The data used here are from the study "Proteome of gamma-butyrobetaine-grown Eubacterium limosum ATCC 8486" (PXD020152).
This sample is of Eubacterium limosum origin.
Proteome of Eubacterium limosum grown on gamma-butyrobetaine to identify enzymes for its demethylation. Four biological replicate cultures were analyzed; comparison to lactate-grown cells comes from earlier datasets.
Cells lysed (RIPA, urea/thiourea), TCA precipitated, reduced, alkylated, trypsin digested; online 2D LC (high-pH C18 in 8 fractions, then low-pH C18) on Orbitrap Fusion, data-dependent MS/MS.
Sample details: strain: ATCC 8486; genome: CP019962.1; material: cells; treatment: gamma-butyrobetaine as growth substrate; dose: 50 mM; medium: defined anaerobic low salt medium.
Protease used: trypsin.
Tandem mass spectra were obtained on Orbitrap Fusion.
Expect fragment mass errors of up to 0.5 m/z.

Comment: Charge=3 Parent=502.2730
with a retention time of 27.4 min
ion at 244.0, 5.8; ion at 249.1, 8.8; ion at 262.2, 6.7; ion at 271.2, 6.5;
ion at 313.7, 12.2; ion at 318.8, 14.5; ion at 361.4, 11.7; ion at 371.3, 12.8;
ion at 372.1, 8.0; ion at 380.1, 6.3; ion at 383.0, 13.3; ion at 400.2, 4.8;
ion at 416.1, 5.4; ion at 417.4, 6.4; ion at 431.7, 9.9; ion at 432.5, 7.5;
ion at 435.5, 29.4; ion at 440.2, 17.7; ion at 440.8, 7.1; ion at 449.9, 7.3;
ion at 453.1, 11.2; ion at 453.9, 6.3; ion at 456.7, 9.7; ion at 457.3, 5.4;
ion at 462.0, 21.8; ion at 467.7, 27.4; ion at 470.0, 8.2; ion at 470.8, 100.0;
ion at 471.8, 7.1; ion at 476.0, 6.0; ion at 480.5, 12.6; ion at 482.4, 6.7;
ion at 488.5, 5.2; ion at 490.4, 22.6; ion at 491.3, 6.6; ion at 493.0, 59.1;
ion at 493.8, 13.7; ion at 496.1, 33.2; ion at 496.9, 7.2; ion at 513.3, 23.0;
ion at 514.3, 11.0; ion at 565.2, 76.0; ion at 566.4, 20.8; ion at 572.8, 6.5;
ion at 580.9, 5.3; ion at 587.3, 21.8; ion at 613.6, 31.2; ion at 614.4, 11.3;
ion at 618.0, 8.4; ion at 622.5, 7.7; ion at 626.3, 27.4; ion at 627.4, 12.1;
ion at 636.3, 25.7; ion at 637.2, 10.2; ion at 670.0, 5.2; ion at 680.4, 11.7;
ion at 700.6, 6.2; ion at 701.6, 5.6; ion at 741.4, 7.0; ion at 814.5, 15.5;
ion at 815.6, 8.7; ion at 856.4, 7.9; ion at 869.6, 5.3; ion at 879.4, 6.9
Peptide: KAAELLDQAGFVDK 0.99
Modifications: none; Chemical formula: C67H109N17O22; Error: +2.6 ppm; Explained intensity: 52%; Observed mass: 1503.797 Da; Residues the ladder does not order: K1-A3, G10-F11, D13-K14
Explained peaks:
470.8,b9^2
565.2,y5
613.6,b12-H2O^2
435.5,b8^2
626.3,b6
636.3,y6
513.3,b5
566.4,y5 M+1
440.2,y8^2
318.8,y6^2
383.0,y7^2
371.3,b7^2
313.7,b6^2
627.4,b6 M+1
361.4,y3
637.2,y6 M+1
618.0,y11^2
622.5,b12^2
741.4,b7
879.4,y8
262.2,y2
271.2,b3
572.8,b11^2
869.6,b8
400.2,b4